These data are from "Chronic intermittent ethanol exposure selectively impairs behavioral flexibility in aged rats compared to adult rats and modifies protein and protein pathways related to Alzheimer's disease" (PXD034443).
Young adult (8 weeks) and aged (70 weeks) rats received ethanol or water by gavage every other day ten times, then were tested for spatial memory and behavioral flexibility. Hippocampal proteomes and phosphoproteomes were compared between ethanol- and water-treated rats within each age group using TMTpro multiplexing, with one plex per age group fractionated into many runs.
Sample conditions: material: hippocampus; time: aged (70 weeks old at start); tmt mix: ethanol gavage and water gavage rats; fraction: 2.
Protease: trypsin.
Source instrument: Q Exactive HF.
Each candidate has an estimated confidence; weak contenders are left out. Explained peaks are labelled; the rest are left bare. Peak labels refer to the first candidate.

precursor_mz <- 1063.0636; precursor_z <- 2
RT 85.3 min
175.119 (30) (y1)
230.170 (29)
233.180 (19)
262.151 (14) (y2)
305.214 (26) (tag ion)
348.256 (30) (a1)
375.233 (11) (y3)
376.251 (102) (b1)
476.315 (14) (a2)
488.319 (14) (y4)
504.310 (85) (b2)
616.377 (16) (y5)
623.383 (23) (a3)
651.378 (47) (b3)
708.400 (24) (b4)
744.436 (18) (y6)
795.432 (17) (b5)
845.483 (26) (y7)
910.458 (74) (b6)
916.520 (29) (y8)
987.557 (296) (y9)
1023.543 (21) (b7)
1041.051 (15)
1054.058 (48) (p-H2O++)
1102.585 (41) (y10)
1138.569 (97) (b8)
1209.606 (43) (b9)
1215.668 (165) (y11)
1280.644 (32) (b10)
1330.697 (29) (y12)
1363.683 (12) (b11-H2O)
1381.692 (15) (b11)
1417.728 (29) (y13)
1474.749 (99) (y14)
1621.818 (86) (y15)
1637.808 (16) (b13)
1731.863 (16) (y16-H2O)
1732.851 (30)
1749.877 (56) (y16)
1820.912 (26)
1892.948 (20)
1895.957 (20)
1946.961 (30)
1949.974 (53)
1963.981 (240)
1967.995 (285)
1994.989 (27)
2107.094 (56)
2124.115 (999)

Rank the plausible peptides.
#1 (+304.21)-AQFGSDLDAATQQLLSR (0.99)